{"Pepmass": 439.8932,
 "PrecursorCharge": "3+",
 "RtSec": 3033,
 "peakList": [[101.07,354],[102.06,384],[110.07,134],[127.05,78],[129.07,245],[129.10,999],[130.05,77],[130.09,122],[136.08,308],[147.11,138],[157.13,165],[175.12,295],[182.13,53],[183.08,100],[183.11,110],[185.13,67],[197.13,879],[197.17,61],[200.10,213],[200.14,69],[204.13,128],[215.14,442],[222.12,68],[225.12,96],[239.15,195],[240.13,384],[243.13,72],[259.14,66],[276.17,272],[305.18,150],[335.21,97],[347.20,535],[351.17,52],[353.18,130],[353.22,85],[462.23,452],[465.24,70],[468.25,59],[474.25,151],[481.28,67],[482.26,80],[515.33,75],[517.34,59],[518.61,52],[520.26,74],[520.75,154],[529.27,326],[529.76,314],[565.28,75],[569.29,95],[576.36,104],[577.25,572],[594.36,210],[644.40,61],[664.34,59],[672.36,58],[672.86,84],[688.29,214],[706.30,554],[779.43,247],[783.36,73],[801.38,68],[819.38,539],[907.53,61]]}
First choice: EIQKLEDDATR, near certain, 99%
PTMs: none | Matched intensity: 50% | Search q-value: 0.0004 | Protein: Large ribosomal subunit protein mL50 (MRPL13, Q02204) | Neutral mass: 1316.658 Da | Order taken from the database: E1-I2
Ions assigned: imm. Q at 101.07, a1 at 102.06, y1 at 175.12, a2 at 215.14, b2-18 at 225.12, b2 at 243.13, y2-17 at 259.14, y2 at 276.17, y3 at 347.20, b3-18 at 353.18, y4 at 462.23, y8-18(2+) at 465.24, y8(2+) at 474.25, b4-18 at 481.28, b4-17 at 482.26, y9-18(2+) at 529.27, y9-17(2+) at 529.76, y5 at 577.25, b5-18 at 594.36, y6-18 at 688.29, y6 at 706.30, y7-18 at 801.38, y7 at 819.38
Probably mixed in: IAQVANNHKPLTYTGK/4 at m/z 439.49, with y1 at 147.11, b2 at 185.13, y2 at 204.13, y3 at 305.18, y4 at 468.25, y5 at 569.29, y7 at 779.43, y8 at 907.53

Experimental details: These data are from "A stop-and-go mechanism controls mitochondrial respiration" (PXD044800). This one is from Saccharomyces cerevisiae. Conditions of this sample: material: mitochondria. Proteins were cut into peptides with trypsin. The data come from Orbitrap Exploris 480.